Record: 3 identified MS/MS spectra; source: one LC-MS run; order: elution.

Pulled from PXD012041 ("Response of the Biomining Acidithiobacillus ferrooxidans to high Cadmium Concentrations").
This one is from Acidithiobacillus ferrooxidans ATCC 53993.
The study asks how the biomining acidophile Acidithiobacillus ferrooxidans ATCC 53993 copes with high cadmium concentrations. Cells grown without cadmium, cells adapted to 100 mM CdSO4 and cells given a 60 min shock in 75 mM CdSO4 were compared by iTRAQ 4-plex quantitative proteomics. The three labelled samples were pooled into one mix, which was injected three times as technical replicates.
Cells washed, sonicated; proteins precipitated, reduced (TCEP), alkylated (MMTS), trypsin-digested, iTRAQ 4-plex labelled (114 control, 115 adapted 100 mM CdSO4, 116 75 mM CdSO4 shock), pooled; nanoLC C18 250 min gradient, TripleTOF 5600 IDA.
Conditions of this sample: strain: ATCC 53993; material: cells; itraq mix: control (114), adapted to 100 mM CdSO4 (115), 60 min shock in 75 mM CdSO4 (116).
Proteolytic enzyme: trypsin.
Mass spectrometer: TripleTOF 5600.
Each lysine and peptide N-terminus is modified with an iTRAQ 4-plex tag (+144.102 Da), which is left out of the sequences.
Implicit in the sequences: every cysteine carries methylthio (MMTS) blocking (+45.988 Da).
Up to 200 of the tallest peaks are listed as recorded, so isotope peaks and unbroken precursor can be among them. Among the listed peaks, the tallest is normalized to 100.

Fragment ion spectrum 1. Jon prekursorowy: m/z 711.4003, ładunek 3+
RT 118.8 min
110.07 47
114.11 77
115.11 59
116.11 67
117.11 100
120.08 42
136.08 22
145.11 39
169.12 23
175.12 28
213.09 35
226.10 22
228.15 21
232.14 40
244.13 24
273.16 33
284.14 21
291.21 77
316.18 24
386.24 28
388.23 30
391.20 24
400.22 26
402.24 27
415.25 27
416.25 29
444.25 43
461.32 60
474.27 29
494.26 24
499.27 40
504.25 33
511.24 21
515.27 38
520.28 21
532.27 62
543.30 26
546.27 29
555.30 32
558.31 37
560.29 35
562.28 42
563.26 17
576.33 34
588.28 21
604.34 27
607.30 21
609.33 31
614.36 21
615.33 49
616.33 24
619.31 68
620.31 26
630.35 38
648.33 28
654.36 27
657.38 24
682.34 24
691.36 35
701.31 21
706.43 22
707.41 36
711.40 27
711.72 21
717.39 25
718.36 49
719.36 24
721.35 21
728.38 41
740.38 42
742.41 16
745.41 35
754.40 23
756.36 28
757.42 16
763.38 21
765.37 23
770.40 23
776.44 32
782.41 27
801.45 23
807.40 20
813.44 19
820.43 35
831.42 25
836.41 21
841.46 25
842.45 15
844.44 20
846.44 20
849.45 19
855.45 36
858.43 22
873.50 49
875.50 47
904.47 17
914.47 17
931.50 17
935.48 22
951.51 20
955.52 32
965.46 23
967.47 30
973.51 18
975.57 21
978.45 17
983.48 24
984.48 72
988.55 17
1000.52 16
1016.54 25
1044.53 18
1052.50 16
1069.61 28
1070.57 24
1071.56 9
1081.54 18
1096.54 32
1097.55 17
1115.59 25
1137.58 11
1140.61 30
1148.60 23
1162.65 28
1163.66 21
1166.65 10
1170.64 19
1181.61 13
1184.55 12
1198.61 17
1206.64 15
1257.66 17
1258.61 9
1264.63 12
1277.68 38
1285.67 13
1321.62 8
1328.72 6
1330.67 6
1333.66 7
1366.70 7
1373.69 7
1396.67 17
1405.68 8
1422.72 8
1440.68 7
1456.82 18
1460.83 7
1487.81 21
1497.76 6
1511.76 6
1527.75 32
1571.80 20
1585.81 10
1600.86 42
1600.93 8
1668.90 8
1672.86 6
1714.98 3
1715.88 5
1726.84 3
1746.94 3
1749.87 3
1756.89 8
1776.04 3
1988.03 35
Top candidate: SWNPVLFRDPTVDGLK (confidence 0.90)
Mods: only the fixed ones
Chemical formula: C93[13C]6H154N24[15N]2O26
Error: +5.7 ppm
Residues the ladder does not order: P4-V5, R8-D9, P10-D13, G14-L15
Peak labels: reporter ion at 117.11; y1 at 291.21; reporter ion at 114.11; reporter ion at 116.11; b3 at 532.27; y3 at 461.32; reporter ion at 115.11; y7 at 873.50; F immonium at 120.08; b5 at 728.38; b1 at 232.14; cleaved tag at 145.11; b9^2 at 630.35; b6 at 841.46; b12-17^2 at 770.40; y14-17^2 at 849.45; b7 at 988.55; y13 at 1600.93; y14 at 1714.98

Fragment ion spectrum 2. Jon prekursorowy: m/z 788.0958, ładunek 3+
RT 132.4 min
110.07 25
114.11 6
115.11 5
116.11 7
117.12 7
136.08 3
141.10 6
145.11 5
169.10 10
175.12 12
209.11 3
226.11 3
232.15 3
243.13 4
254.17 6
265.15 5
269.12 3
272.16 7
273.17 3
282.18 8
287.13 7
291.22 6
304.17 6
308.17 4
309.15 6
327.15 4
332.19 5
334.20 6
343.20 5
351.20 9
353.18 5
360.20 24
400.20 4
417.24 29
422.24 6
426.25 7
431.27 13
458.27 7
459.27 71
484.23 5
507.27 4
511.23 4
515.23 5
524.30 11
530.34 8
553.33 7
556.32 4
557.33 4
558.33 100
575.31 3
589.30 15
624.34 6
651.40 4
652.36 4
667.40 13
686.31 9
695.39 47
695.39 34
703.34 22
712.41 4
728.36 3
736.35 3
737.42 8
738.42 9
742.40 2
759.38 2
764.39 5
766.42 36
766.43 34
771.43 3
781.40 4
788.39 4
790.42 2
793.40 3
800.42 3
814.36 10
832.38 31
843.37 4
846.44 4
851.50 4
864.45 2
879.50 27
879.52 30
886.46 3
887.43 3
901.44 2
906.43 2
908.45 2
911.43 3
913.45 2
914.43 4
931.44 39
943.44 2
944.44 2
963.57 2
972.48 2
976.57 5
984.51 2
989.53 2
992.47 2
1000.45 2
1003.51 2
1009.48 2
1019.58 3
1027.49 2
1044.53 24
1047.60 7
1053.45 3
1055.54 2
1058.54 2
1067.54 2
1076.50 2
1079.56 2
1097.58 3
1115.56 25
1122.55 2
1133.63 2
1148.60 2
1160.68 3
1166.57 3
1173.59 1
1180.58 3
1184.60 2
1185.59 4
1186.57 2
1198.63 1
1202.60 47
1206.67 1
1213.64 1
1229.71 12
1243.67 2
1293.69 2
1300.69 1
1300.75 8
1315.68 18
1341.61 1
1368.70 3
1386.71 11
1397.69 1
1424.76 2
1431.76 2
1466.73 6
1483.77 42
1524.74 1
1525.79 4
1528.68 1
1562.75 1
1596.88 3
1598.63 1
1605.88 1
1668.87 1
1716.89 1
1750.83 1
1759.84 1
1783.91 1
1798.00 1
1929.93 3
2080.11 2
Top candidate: SQVVHALPAISALVENGDLER (confidence 0.99)
Mods: only the fixed ones
Chemical formula: C100[13C]3H172N29[15N]O33
Error: -5.0 ppm
Residues the ladder does not order: S1-Q2, G17-D18
Peak labels: b4 at 558.33; b3 at 459.27; y11 at 1202.60; y14 at 1483.77; y8 at 931.44; b5 at 695.39; b6 at 766.43; y7 at 832.38; b7 at 879.52; y3 at 417.24; H immonium at 110.07; y10 at 1115.56; y9 at 1044.53; b2 at 360.20; y6 at 703.34; y12 at 1315.68; y5 at 589.30; a3 at 431.27; y1 at 175.12; b11-18 at 1229.71; b9^2 at 524.30; y13 at 1386.71; y7-18 at 814.36; y6-17 at 686.31; a4 at 530.34; b12-18 at 1300.75; int. ALP at 282.18; reporter ion at 116.11; reporter ion at 117.12; int. PAISAL at 553.33; b9 at 1047.60; reporter ion at 114.11; y2 at 304.17; y14-17 at 1466.73; b8 at 976.57; reporter ion at 115.11; int. VHA at 308.17; b10 at 1160.68; y13-18 at 1368.70; y15-17^2 at 790.42; y11-18 at 1184.60; y14^2 at 742.40; y9-17 at 1027.49

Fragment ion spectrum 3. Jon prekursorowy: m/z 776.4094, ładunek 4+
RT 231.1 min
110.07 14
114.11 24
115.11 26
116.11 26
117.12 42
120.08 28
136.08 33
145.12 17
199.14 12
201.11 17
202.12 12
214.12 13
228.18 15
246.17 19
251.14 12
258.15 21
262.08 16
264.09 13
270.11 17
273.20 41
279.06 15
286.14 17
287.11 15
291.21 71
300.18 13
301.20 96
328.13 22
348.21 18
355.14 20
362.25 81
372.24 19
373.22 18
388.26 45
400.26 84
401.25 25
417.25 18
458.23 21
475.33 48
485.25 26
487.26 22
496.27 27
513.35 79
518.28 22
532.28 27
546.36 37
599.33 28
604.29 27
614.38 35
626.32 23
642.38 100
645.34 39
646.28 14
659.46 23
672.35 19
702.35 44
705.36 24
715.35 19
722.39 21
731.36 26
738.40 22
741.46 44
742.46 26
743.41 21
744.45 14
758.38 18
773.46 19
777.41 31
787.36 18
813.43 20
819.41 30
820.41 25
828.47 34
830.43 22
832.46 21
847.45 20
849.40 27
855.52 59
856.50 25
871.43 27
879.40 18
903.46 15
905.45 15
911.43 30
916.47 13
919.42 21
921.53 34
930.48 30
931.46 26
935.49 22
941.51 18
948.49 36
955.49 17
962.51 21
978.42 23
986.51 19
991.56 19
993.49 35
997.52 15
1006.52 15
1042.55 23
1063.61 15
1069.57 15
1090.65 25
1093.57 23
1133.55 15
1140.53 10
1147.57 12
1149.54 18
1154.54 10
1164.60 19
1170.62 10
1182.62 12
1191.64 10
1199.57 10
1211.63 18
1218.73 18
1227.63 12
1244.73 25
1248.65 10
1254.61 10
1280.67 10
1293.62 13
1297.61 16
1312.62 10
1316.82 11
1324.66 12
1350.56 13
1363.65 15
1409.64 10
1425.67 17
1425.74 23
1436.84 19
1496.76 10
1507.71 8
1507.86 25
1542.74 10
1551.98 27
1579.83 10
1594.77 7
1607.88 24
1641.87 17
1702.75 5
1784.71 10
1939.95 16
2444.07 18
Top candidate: GVVLEVNCETDFVAKNEDFLALAK (confidence 0.99)
Mods: only the fixed ones
Chemical formula: C130[13C]9H224N31[15N]3O41S2
Error: -1.9 ppm
Residues the ladder does not order: G1-V2, C8-E9, T10-V13, K15-F19, L20-A21
Peak labels: b5 at 642.38; b2 at 301.20; b3 at 400.26; y2 at 362.25; b4 at 513.35; y1 at 291.21; b7 at 855.52; y3 at 475.33; b6 at 741.46; reporter ion at 117.12; a2 at 273.20; F immonium at 120.08; reporter ion at 115.11; reporter ion at 116.11; y11 at 1507.86; reporter ion at 114.11; y5 at 659.46; b8-18 at 986.51; y10 at 1436.84; b9 at 1133.55; b18-17^2 at 1140.53